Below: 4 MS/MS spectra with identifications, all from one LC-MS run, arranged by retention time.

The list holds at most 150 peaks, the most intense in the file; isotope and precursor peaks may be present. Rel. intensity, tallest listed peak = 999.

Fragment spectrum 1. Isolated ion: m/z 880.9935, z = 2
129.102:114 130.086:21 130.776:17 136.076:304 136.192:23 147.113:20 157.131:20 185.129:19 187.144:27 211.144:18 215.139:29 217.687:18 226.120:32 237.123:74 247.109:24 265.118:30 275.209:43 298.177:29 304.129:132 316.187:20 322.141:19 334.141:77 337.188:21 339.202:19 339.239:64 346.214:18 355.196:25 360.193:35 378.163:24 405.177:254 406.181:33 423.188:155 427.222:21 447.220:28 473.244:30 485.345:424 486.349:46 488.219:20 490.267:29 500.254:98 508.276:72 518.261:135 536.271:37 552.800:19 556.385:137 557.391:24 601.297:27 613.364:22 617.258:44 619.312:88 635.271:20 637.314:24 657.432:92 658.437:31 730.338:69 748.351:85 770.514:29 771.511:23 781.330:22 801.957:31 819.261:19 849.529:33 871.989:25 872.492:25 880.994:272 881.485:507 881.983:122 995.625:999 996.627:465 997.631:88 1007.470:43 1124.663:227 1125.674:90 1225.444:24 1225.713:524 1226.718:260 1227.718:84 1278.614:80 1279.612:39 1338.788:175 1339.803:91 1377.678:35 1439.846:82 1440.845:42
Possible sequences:
1) ASYTLTEPQLTAPLKK	99%
Fragment ions: y1 = 147.113, y2 = 275.209, y4 = 485.345, y5 = 556.385, y6 = 657.432, y7 = 770.514, y9 = 995.625, y10 = 1124.663, y11 = 1225.713, y11^2 = 613.364, y12 = 1338.788, y13 = 1439.846, y14^2 = 801.957, b3 = 322.141, b4 = 423.188, b5 = 536.271, b6 = 637.314, y1-H2O = 129.102, y1-NH3 = 130.086, b3-H2O = 304.129, b4-H2O = 405.177, b5-H2O = 518.261, b6-H2O = 619.312, b7-H2O = 748.351, a5 = 508.276, p-H2O^2 = 871.989, p^2 = 880.994, internal TL-CO = 187.144, internal PL = 211.144, internal TL = 215.139, internal PQ = 226.120, internal YT-CO = 237.123, internal YT-H2O = 247.109, internal YT = 265.118, internal TLT-H2O = 298.177, internal TLT = 316.187, internal PQL = 339.202, internal PLK = 339.239, immonium Y = 136.076, b4-H2O M+1 = 406.181, y4 M+1 = 486.349, y5 M+1 = 557.391, y6 M+1 = 658.437, y7 M+1 = 771.511, p-H2O^2 M+1 = 872.492, y9 M+1 = 996.627, y9 M+2 = 997.631, y10 M+1 = 1125.674, y11 M+1 = 1226.718, y11 M+2 = 1227.718, y13 M+1 = 1440.845

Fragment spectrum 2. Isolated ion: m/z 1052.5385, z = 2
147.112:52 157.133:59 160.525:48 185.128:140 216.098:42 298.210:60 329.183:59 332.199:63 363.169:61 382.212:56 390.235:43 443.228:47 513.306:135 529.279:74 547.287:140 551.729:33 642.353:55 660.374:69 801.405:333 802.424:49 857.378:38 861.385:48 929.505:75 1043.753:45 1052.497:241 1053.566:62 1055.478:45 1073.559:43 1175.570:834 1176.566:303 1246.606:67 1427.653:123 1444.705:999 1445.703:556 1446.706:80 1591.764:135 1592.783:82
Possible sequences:
1) ALLSQFPTAPNYPQADGSVK	90%
Fragment ions: y1 = 147.112, y4 = 390.235, y8 = 801.405, y11 = 1175.570, y12 = 1246.606, y14 = 1444.705, y15 = 1591.764, b2 = 185.128, b3 = 298.210, b5 = 513.306, b6 = 660.374, b9 = 929.505, y14-NH3 = 1427.653, b6-H2O = 642.353, a2 = 157.133, internal SQ = 216.098, internal LSQ = 329.183, y11 M+1 = 1176.566, y14 M+1 = 1445.703, y14 M+2 = 1446.706

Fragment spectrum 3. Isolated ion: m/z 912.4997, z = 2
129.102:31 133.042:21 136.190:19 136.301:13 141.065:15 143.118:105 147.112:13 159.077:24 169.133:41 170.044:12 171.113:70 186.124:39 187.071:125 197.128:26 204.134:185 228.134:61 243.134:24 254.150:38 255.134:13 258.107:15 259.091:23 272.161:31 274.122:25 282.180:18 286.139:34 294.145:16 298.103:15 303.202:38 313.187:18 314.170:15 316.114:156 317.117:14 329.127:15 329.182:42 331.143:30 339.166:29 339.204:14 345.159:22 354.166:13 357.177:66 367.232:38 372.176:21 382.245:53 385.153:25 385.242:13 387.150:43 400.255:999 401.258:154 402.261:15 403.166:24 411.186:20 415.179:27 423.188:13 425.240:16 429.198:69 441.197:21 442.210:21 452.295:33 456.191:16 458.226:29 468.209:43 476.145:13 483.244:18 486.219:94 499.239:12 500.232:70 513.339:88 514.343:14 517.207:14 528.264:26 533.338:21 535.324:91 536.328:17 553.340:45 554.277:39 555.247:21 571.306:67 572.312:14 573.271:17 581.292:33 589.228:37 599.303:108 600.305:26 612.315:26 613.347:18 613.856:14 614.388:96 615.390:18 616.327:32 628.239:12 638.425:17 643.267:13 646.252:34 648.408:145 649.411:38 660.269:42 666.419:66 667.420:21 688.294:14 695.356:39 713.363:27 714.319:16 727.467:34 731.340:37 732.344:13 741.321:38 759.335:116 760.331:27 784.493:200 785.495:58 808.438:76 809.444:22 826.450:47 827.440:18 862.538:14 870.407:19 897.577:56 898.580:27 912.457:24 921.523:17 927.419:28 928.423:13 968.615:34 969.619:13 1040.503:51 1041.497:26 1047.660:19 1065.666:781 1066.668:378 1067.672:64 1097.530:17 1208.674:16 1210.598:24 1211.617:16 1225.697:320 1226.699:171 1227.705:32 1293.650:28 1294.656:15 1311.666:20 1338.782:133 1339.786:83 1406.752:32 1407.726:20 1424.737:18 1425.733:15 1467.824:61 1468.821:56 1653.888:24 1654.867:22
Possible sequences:
1) AVGEELC(+57.02)PALGLTIPVGK	99%
Fragment ions: y1 = 147.112, y2 = 204.134, y3 = 303.202, y4 = 400.255, y5 = 513.339, y6 = 614.388, y7 = 727.467, y8 = 784.493, y9 = 897.577, y10 = 968.615, y11 = 1065.666, y11^2 = 533.338, y12 = 1225.697, y12^2 = 613.347, y13 = 1338.782, y14 = 1467.824, y16 = 1653.888, y16^2 = 827.440, b2 = 171.113, b3 = 228.134, b4 = 357.177, b5 = 486.219, b6 = 599.303, b7 = 759.335, b9 = 927.419, b10 = 1040.503, b11 = 1097.530, b13 = 1311.666, b14 = 1424.737, y1-H2O = 129.102, y2-H2O = 186.124, y4-H2O = 382.245, y11-H2O = 1047.660, y12-NH3 = 1208.674, b4-H2O = 339.166, b5-H2O = 468.209, b6-H2O = 581.292, b7-H2O = 741.321, b13-H2O = 1293.650, a2 = 143.118, a4 = 329.182, a5 = 458.226, a6 = 571.306, a7 = 731.340, internal GE-CO = 159.077, internal PV-CO = 169.133, internal GE = 187.071, internal PV = 197.128, internal EL = 243.134, internal PVG = 254.150, internal EE = 259.091, internal GLT = 272.161, internal LC(+57.02) = 274.122, internal PAL = 282.180, internal VGE = 286.139, internal GEE-H2O = 298.103, internal GEE = 316.114, internal C(+57.02)PA = 329.127, internal PALG = 339.204, internal EEL-H2O = 354.166, internal IPVG = 367.232, internal EEL = 372.176, internal ELC(+57.02)-H2O = 385.153, internal LGLT = 385.242, internal ELC(+57.02) = 403.166, internal VGEE = 415.179, internal GEEL = 429.198, internal LC(+57.02)PA = 442.210, immonium C(cam) = 133.042, internal GEE M+1 = 317.117, y4 M+1 = 401.258, y4 M+2 = 402.261, y5 M+1 = 514.343, a6 M+1 = 572.312, b6 M+1 = 600.305, y6 M+1 = 615.390, a7 M+1 = 732.344, y8 M+1 = 785.495, y9 M+1 = 898.580, b9 M+1 = 928.423, y10 M+1 = 969.619, y11 M+1 = 1066.668, y11 M+2 = 1067.672, y12 M+1 = 1226.699, y12 M+2 = 1227.705, b13-H2O M+1 = 1294.656, y13 M+1 = 1339.786, b14 M+1 = 1425.733, y14 M+1 = 1468.821

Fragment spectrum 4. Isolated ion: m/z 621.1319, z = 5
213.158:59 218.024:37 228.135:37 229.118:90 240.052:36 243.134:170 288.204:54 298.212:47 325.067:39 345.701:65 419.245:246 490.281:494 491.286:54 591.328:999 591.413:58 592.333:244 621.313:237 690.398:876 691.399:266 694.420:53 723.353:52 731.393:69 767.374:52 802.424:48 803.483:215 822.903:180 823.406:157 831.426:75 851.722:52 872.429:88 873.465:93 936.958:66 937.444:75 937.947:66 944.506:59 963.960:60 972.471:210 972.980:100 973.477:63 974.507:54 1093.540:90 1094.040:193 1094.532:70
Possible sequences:
1) LAQKEEESKELC(+57.02)AQVEALEIIVTAMLR	90%
Fragment ions: y2 = 288.204, y3 = 419.245, y4 = 490.281, y5 = 591.328, y6 = 690.398, y6^2 = 345.701, y7 = 803.483, b12^2 = 723.353, b14^2 = 822.903, b15^2 = 872.429, b16^2 = 936.958, b17^2 = 972.471, b19^2 = 1093.540, b17-NH3^2 = 963.960, internal IV = 213.158, internal QV = 228.135, internal VE = 229.118, internal EL = 243.134, y4 M+1 = 491.286, y5 M+1 = 592.333, y6 M+1 = 691.399, b14^2 M+1 = 823.406, b17^2 M+1 = 972.980, b17^2 M+2 = 973.477, b19^2 M+1 = 1094.040, b19^2 M+2 = 1094.532

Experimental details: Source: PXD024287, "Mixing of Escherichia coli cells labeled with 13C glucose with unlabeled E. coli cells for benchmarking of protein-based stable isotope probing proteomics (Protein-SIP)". The sample under study is from Escherichia coli. Sample conditions: strain: K-12; material: cell pellet; medium: M9 minimal medium with glucose. The protease here was trypsin. Spectra from Q Exactive Plus, fragmentation method HCD.